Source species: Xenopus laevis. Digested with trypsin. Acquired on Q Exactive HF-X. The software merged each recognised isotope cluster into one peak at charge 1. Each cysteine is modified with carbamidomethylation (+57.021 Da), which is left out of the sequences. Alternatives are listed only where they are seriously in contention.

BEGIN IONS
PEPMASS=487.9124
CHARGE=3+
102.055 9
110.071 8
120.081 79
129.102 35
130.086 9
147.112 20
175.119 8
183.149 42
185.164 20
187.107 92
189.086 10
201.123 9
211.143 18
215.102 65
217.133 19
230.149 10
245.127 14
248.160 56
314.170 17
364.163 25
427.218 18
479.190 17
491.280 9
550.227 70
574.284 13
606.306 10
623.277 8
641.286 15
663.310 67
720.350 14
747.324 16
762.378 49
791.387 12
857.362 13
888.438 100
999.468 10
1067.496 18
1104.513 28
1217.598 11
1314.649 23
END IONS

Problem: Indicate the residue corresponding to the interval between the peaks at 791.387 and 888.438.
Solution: Gap of 97.051 observed, consistent with residue mass 97.053 for proline (P).

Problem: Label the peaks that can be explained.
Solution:
  147.112 y1 +K
  248.160 y2 +T
  491.280 y4 +KD
  606.306 y5 +D
  720.350 y6 +N
  791.387 y7 +A
  888.438 y8 +P
  1104.513 y10 +SE
  1217.598 y11 +L
  1314.649 y12 +P
  245.127 b2 +FP
  574.284 b5 +LSE
  129.102 y1-H2O
  130.086 y1-NH3
  230.149 y2-H2O
  999.468 y9-H2O
  217.133 a2
  183.149 internal PL-CO
  201.123 internal LS
  211.143 internal PL
  427.218 internal PLSE
  641.286 internal PANDKD
  102.055 E immonium
  120.081 F immonium

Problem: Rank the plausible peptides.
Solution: FPLSEPANDKDTK
Estimated confidence: 99%
Other possibilities: -